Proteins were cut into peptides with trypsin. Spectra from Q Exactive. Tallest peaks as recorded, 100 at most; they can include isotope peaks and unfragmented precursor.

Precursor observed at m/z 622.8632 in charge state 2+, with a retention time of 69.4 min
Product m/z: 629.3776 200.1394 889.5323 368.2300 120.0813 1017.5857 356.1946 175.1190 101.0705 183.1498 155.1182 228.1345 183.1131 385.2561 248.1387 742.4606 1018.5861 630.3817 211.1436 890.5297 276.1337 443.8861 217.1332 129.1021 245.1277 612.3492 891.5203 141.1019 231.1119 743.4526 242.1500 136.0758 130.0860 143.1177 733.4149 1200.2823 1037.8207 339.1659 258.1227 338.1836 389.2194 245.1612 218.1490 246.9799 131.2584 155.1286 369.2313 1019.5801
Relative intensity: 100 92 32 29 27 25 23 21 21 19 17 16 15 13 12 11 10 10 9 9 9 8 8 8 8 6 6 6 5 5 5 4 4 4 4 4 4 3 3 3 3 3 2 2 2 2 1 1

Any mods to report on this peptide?
No, there is none to report.

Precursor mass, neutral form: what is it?
(m/z − 1.00728) × 2 = 1243.712 Da.

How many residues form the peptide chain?
A total of 10 residues.

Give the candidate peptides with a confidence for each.
NIQFIPFPIR (0.99)

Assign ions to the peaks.
101.07 = imm(Q); 120.08 = imm(F); 175.12 = y1; 183.15 = internal IP-CO; 200.14 = a2; 211.14 = internal IP; 217.13 = internal PF-CO; 228.13 = b2; 242.15 = internal IQ; 245.13 = internal PF; 248.14 = internal QF-CO; 276.13 = internal QF; 338.18 = b3-H2O; 339.17 = b3-NH3; 356.19 = b3; 368.23 = y3-NH3; 369.23 = y3-NH3 13C; 385.26 = y3; 389.22 = internal IQF; 612.35 = y5-NH3; 629.38 = y5; 630.38 = y5 13C; 742.46 = y6; 889.53 = y7; 890.53 = y7 13C; 1017.59 = y8; 1018.59 = y8 13C

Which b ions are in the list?
b2 and b3.